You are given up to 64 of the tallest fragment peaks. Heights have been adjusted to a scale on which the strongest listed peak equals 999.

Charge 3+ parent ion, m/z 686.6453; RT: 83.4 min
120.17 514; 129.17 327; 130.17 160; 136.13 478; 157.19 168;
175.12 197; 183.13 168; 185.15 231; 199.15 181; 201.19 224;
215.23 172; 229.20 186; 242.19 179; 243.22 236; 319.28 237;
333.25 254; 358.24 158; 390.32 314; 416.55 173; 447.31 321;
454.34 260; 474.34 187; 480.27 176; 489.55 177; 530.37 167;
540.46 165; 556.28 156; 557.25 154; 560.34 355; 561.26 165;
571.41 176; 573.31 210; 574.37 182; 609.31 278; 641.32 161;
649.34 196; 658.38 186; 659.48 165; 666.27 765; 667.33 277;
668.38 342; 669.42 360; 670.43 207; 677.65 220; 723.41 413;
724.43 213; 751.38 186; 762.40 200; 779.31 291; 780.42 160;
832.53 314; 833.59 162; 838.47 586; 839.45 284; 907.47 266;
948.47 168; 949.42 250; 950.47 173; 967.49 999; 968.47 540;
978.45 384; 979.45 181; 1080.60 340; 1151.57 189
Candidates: {"[Carbamidomethyl]-C[Carbamidomethyl]DFEGLQAIEDYLQSGR": "moderate", "C[Carbamidomethyl]D[Carbamidomethyl]FEGLQAIEDYLQSGR": "very low"}
The site of the modification is ambiguous.
Source protein: GST C-terminal domain-containing protein (A0A913XX41)
Neutral mass: 2056.914 Da
Interpreted peaks (best match): y1 = 175.12, y3 = 319.28, y4 = 447.31, y5 = 560.34, y6 = 723.41, y7 = 838.47, y8 = 967.49, y9 = 1080.60, y10 = 1151.57, b2 = 333.25, b3 = 480.27, b4 = 609.31, b5 = 666.27, b6 = 779.31, b6^2 = 390.32, b7 = 907.47, b8 = 978.45, b11^2 = 668.38, y1-18 = 157.19, a6 = 751.38, Imm-F = 120.17, Imm-Y = 136.13, y5+i = 561.26, b5+i = 667.33, y6+i = 724.43, b6+i = 780.42, y7+i = 839.45, y8+i = 968.47, b8+i = 979.45

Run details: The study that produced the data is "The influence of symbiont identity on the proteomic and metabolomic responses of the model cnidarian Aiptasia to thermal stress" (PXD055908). This one is from Exaiptasia diaphana. Sample conditions: material: host tissue fraction (symbionts removed). Peptides were generated by digestion with trypsin. Instrument and fragmentation method: Orbitrap Fusion Lumos, HCD. The fragment scans are low resolution (about ±0.5 m/z).